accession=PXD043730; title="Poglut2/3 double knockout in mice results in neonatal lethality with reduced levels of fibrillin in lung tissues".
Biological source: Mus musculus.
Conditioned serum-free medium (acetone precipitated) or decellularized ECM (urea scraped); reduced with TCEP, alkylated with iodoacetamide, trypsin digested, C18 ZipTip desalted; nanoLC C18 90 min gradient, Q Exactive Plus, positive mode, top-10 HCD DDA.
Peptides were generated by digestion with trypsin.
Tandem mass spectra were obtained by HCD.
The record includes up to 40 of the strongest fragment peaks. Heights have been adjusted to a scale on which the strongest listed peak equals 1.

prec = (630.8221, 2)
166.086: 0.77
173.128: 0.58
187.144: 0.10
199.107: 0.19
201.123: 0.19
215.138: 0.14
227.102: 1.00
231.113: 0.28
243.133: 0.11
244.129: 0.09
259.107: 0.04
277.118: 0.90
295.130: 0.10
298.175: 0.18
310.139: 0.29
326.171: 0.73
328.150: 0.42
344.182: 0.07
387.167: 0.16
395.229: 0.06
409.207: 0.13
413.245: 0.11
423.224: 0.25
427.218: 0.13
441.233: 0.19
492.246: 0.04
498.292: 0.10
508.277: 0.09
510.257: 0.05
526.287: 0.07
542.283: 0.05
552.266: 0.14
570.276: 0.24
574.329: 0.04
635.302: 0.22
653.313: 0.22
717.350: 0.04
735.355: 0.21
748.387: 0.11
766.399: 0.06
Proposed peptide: SLPEVPETIEF
Posterior probability: 0.99
Mass error: +0.9 ppm | Explained intensity: 68% | Bond coverage: 6 of 10 | Protein's organism: Mus musculus | Neutral mass: 1259.630 Da | Specificity: one end was not made by the enzyme
Marked peaks: {"y1": 166.086, "a2": 173.128, "b2": 201.123, "y2-H2O": 277.118, "y2": 295.130, "b3": 298.175, "int(PET-H2O)": 310.139, "int(PEV)": 326.171, "int(PET)": 328.150, "int(ETI)": 344.182, "b4-H2O": 409.207, "int(PEVP)": 423.224, "b4": 427.218, "int(PETI)": 441.233, "a5": 498.292, "b5-H2O": 508.277, "b5": 526.287, "int(PEVPE)": 552.266, "int(PETIE)": 570.276, "int(PEVPET)": 653.313, "y6-H2O": 717.350, "y6": 735.355}